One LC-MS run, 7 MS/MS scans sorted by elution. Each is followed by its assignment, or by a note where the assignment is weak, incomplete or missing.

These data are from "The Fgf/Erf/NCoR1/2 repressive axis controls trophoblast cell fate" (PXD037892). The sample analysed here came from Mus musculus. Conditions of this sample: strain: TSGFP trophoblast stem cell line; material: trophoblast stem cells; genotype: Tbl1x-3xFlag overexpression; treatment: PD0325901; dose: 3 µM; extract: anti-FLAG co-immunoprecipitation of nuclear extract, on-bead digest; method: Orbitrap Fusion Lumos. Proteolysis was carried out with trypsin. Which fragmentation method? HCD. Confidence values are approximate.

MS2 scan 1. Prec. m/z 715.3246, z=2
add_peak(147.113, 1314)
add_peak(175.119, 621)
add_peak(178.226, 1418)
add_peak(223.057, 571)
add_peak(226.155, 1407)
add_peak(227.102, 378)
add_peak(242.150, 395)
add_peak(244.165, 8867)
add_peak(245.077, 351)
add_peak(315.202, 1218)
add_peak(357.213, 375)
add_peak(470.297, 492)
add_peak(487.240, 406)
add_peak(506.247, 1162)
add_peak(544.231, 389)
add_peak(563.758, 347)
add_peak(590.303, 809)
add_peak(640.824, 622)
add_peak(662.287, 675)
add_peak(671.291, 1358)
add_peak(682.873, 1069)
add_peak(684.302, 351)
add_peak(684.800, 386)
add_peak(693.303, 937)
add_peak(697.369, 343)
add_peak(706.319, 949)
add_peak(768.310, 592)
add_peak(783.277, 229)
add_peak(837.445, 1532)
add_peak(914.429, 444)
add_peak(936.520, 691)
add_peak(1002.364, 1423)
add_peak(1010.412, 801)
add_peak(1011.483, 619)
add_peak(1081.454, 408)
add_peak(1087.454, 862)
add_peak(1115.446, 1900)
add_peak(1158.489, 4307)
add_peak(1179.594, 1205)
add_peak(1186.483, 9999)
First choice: no reliable match
Observed mass: 1428.635 Da

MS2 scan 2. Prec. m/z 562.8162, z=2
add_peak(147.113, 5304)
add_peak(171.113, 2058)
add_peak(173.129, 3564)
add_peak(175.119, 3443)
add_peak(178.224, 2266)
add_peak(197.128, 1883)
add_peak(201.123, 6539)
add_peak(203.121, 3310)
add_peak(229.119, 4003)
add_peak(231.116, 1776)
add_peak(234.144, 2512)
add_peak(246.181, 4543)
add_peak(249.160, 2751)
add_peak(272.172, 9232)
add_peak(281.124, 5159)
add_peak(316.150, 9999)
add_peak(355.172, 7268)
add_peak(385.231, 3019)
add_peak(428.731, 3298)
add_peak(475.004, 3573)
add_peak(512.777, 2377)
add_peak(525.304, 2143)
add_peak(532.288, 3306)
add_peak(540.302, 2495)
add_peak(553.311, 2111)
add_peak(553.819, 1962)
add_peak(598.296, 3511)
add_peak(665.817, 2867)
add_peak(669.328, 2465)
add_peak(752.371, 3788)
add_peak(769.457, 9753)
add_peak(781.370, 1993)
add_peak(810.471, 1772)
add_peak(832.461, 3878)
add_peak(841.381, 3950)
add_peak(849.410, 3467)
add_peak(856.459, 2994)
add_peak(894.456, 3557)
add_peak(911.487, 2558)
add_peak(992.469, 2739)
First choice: VPAPFSPPPSK at M+1 (0.40); or LDEHIAIVSK (0.10)
The fragments do not clearly separate these candidates.
Observed mass: 1123.618 Da (M+1 peak)
Interpreted peaks, assuming the first:
add_peak(147.113, 5304) <y(1)>
add_peak(171.113, 2058) <?>
add_peak(173.129, 3564) <?>
add_peak(175.119, 3443) <?>
add_peak(178.224, 2266) <?>
add_peak(197.128, 1883) <b(2)>
add_peak(201.123, 6539) <?>
add_peak(203.121, 3310) <?>
add_peak(229.119, 4003) <?>
add_peak(231.116, 1776) <?>
add_peak(234.144, 2512) <y(2)>
add_peak(246.181, 4543) <?>
add_peak(249.160, 2751) <?>
add_peak(272.172, 9232) <?>
add_peak(281.124, 5159) <?>
add_peak(316.150, 9999) <?>
add_peak(355.172, 7268) <?>
add_peak(385.231, 3019) <?>
add_peak(428.731, 3298) <y(8)++>
add_peak(475.004, 3573) <?>
add_peak(512.777, 2377) <y(10)++>
add_peak(525.304, 2143) <y(5)>
add_peak(532.288, 3306) <?>
add_peak(540.302, 2495) <?>
add_peak(553.311, 2111) <parent-H2O++>
add_peak(553.819, 1962) <?>
add_peak(598.296, 3511) <?>
add_peak(665.817, 2867) <?>
add_peak(669.328, 2465) <?>
add_peak(752.371, 3788) <?>
add_peak(769.457, 9753) <?>
add_peak(781.370, 1993) <?>
add_peak(810.471, 1772) <?>
add_peak(832.461, 3878) <?>
add_peak(841.381, 3950) <?>
add_peak(849.410, 3467) <?>
add_peak(856.459, 2994) <y(8)>
add_peak(894.456, 3557) <?>
add_peak(911.487, 2558) <?>
add_peak(992.469, 2739) <?>

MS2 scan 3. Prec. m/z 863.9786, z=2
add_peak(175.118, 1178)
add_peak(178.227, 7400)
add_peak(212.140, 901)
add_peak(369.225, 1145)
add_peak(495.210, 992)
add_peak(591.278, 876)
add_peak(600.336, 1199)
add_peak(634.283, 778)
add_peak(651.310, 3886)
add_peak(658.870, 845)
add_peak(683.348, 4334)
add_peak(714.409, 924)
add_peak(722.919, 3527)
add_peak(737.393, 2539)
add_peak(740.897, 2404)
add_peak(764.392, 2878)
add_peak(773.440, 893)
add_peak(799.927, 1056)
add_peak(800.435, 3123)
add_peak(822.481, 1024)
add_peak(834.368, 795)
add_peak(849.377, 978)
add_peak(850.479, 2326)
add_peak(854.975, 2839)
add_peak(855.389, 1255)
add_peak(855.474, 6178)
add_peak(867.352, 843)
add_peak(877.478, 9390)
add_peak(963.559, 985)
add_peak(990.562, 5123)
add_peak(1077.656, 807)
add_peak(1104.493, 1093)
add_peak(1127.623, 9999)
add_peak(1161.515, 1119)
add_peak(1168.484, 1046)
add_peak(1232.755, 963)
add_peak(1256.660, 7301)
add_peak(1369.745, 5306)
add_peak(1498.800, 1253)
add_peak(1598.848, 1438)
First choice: KTQLEHILLRPDTY (0.99)
Backbone bonds with an ion: 11 of 13; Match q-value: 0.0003; Observed mass: 1725.943 Da
Interpreted peaks:
add_peak(175.118, 1178) <?>
add_peak(178.227, 7400) <?>
add_peak(212.140, 901) <b(2)-H2O>
add_peak(369.225, 1145) <?>
add_peak(495.210, 992) <y(4)>
add_peak(591.278, 876) <?>
add_peak(600.336, 1199) <b(5)>
add_peak(634.283, 778) <y(5)-NH3>
add_peak(651.310, 3886) <y(5)>
add_peak(658.870, 845) <?>
add_peak(683.348, 4334) <?>
add_peak(714.409, 924) <b(12)-NH3++>
add_peak(722.919, 3527) <b(12)++>
add_peak(737.393, 2539) <b(6)>
add_peak(740.897, 2404) <y(12)-NH3++>
add_peak(764.392, 2878) <y(6)>
add_peak(773.440, 893) <b(13)++>
add_peak(799.927, 1056) <y(13)++>
add_peak(800.435, 3123) <?>
add_peak(822.481, 1024) <a(7)>
add_peak(834.368, 795) <?>
add_peak(849.377, 978) <?>
add_peak(850.479, 2326) <b(7)>
add_peak(854.975, 2839) <parent-H2O++>
add_peak(855.389, 1255) <?>
add_peak(855.474, 6178) <parent-NH3++>
add_peak(867.352, 843) <?>
add_peak(877.478, 9390) <y(7)>
add_peak(963.559, 985) <b(8)>
add_peak(990.562, 5123) <y(8)>
add_peak(1077.656, 807) <?>
add_peak(1104.493, 1093) <?>
add_peak(1127.623, 9999) <y(9)>
add_peak(1161.515, 1119) <?>
add_peak(1168.484, 1046) <?>
add_peak(1232.755, 963) <b(10)>
add_peak(1256.660, 7301) <y(10)>
add_peak(1369.745, 5306) <y(11)>
add_peak(1498.800, 1253) <?>
add_peak(1598.848, 1438) <y(13)>

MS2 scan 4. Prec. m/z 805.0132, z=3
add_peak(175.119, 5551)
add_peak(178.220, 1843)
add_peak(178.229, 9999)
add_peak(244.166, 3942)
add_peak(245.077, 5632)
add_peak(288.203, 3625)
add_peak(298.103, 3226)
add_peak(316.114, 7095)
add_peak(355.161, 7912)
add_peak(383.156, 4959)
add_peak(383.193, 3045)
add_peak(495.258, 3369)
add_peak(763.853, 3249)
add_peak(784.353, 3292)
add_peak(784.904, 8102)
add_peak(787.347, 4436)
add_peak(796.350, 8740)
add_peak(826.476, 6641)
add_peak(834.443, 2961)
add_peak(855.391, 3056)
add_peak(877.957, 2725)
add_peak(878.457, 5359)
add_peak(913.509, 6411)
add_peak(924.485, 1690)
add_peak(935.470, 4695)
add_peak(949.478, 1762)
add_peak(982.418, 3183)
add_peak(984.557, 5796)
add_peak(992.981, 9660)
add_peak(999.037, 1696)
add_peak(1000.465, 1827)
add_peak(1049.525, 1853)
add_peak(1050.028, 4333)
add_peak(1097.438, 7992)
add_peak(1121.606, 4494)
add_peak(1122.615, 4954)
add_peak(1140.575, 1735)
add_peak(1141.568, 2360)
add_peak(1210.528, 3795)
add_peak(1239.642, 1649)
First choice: APGTPAPVQEENDC[+45.9877]TAYM[+15.9949]ETPK at M+2 (0.60)
Observed mass: 2412.018 Da (M+2 peak)
Interpreted peaks:
add_peak(175.119, 5551) <?>
add_peak(178.220, 1843) <?>
add_peak(178.229, 9999) <?>
add_peak(244.166, 3942) <y(2)>
add_peak(245.077, 5632) <?>
add_peak(288.203, 3625) <?>
add_peak(298.103, 3226) <?>
add_peak(316.114, 7095) <?>
add_peak(355.161, 7912) <?>
add_peak(383.156, 4959) <?>
add_peak(383.193, 3045) <?>
add_peak(495.258, 3369) <b(6)>
add_peak(763.853, 3249) <?>
add_peak(784.353, 3292) <y(6)>
add_peak(784.904, 8102) <?>
add_peak(787.347, 4436) <?>
add_peak(796.350, 8740) <?>
add_peak(826.476, 6641) <?>
add_peak(834.443, 2961) <?>
add_peak(855.391, 3056) <y(7)>
add_peak(877.957, 2725) <?>
add_peak(878.457, 5359) <?>
add_peak(913.509, 6411) <?>
add_peak(924.485, 1690) <?>
add_peak(935.470, 4695) <?>
add_peak(949.478, 1762) <?>
add_peak(982.418, 3183) <?>
add_peak(984.557, 5796) <?>
add_peak(992.981, 9660) <?>
add_peak(999.037, 1696) <?>
add_peak(1000.465, 1827) <?>
add_peak(1049.525, 1853) <?>
add_peak(1050.028, 4333) <?>
add_peak(1097.438, 7992) <?>
add_peak(1121.606, 4494) <?>
add_peak(1122.615, 4954) <?>
add_peak(1140.575, 1735) <?>
add_peak(1141.568, 2360) <?>
add_peak(1210.528, 3795) <?>
add_peak(1239.642, 1649) <?>

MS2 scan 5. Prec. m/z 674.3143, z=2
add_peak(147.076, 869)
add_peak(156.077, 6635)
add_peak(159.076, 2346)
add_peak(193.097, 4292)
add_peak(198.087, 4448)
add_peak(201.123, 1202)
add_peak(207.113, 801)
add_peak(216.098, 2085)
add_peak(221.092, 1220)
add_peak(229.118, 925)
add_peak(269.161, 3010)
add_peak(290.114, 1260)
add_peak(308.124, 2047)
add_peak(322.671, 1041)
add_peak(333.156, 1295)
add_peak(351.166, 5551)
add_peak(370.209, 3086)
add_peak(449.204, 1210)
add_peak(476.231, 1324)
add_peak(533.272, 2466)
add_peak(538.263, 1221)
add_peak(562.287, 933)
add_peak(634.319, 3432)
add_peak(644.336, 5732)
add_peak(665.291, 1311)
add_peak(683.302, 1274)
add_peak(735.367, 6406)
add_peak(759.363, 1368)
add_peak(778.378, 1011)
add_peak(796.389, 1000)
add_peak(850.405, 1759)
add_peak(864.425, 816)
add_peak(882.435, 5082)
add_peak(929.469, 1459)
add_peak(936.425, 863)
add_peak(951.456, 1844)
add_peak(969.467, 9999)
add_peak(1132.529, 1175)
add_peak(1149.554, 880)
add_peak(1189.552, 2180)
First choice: not identified
Observed mass: 1346.614 Da

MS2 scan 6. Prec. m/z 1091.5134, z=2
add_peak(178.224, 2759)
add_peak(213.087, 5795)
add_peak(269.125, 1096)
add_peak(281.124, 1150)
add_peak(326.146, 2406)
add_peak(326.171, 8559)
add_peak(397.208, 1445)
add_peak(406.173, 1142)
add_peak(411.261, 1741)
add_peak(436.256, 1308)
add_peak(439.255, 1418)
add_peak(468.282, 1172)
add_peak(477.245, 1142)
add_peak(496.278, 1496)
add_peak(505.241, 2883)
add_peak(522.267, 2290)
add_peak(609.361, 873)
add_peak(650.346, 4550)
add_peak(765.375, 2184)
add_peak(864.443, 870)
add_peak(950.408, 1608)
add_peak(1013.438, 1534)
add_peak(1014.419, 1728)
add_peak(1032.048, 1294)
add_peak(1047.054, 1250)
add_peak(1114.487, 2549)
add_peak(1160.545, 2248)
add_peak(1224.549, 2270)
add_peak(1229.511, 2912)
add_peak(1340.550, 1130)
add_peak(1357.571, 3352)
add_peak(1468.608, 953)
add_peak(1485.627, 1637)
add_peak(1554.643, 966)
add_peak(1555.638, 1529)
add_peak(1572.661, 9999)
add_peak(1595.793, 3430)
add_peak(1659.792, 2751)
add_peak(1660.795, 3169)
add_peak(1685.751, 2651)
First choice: VAPDLISQQDTC[+45.9877]VDSTSSLR at M+1 (0.99)
Backbone bonds with an ion: 10 of 19; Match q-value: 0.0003; Source protein: Caspase activity and apoptosis inhibitor 1 (Caap1, Q8VDY9); Observed mass: 2181.012 Da (M+1 peak)
Interpreted peaks:
add_peak(178.224, 2759) <?>
add_peak(213.087, 5795) <PD internal>
add_peak(269.125, 1096) <?>
add_peak(281.124, 1150) <?>
add_peak(326.146, 2406) <?>
add_peak(326.171, 8559) <PDL internal>
add_peak(397.208, 1445) <APDL internal>
add_peak(406.173, 1142) <?>
add_peak(411.261, 1741) <?>
add_peak(436.256, 1308) <?>
add_peak(439.255, 1418) <PDLI internal>
add_peak(468.282, 1172) <a(5)>
add_peak(477.245, 1142) <?>
add_peak(496.278, 1496) <b(5)>
add_peak(505.241, 2883) <?>
add_peak(522.267, 2290) <?>
add_peak(609.361, 873) <b(6)>
add_peak(650.346, 4550) <y(6)>
add_peak(765.375, 2184) <y(7)>
add_peak(864.443, 870) <y(8)>
add_peak(950.408, 1608) <?>
add_peak(1013.438, 1534) <y(9)>
add_peak(1014.419, 1728) <?>
add_peak(1032.048, 1294) <?>
add_peak(1047.054, 1250) <?>
add_peak(1114.487, 2549) <y(10)>
add_peak(1160.545, 2248) <?>
add_peak(1224.549, 2270) <?>
add_peak(1229.511, 2912) <y(11)>
add_peak(1340.550, 1130) <y(12)-NH3>
add_peak(1357.571, 3352) <y(12)>
add_peak(1468.608, 953) <y(13)-NH3>
add_peak(1485.627, 1637) <y(13)>
add_peak(1554.643, 966) <y(14)-H2O>
add_peak(1555.638, 1529) <y(14)-NH3>
add_peak(1572.661, 9999) <y(14)>
add_peak(1595.793, 3430) <?>
add_peak(1659.792, 2751) <?>
add_peak(1660.795, 3169) <?>
add_peak(1685.751, 2651) <y(15)>

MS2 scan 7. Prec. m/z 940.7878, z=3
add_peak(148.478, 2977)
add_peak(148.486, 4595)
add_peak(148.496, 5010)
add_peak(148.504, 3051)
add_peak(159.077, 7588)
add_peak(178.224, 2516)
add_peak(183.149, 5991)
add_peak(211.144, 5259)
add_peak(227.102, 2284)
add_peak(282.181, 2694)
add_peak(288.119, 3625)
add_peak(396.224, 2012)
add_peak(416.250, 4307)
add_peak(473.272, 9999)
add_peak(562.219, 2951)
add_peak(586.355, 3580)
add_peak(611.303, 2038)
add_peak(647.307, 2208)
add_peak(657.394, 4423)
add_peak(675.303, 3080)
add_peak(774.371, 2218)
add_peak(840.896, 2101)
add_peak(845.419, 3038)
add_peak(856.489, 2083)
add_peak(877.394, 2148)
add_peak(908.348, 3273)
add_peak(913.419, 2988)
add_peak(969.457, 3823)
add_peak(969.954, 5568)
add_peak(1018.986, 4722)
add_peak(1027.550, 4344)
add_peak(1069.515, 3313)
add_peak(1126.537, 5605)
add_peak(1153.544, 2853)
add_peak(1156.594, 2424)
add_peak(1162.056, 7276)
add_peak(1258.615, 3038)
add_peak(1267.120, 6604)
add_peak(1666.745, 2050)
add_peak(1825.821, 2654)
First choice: SAEPLANTVLASETEEEGNAQALGPTAK plus a sodium ion in place of a proton (+21.982 Da), site not determined (0.90)
Source protein: Treacle protein (Tcof1, O08784); Observed mass: 2819.342 Da
Interpreted peaks:
add_peak(148.478, 2977) <?>
add_peak(148.486, 4595) <?>
add_peak(148.496, 5010) <?>
add_peak(148.504, 3051) <?>
add_peak(159.077, 7588) <b(2)>
add_peak(178.224, 2516) <?>
add_peak(183.149, 5991) <PL-CO internal>
add_peak(211.144, 5259) <PL internal>
add_peak(227.102, 2284) <EP internal>
add_peak(282.181, 2694) <PLA internal>
add_peak(288.119, 3625) <b(3)>
add_peak(396.224, 2012) <PLAN internal>
add_peak(416.250, 4307) <y(4)>
add_peak(473.272, 9999) <y(5)>
add_peak(562.219, 2951) <?>
add_peak(586.355, 3580) <y(6)>
add_peak(611.303, 2038) <?>
add_peak(647.307, 2208) <?>
add_peak(657.394, 4423) <y(7)>
add_peak(675.303, 3080) <?>
add_peak(774.371, 2218) <?>
add_peak(840.896, 2101) <?>
add_peak(845.419, 3038) <?>
add_peak(856.489, 2083) <y(9)>
add_peak(877.394, 2148) <y(17)++>
add_peak(908.348, 3273) <?>
add_peak(913.419, 2988) <?>
add_peak(969.457, 3823) <y(19)++>
add_peak(969.954, 5568) <y(19)++ isotope>
add_peak(1018.986, 4722) <y(20)++>
add_peak(1027.550, 4344) <y(11)>
add_peak(1069.515, 3313) <y(21)++>
add_peak(1126.537, 5605) <y(22)++>
add_peak(1153.544, 2853) <y(23)-NH3++>
add_peak(1156.594, 2424) <y(12)>
add_peak(1162.056, 7276) <y(23)++>
add_peak(1258.615, 3038) <y(25)-NH3++>
add_peak(1267.120, 6604) <y(25)++>
add_peak(1666.745, 2050) <y(16)>
add_peak(1825.821, 2654) <?>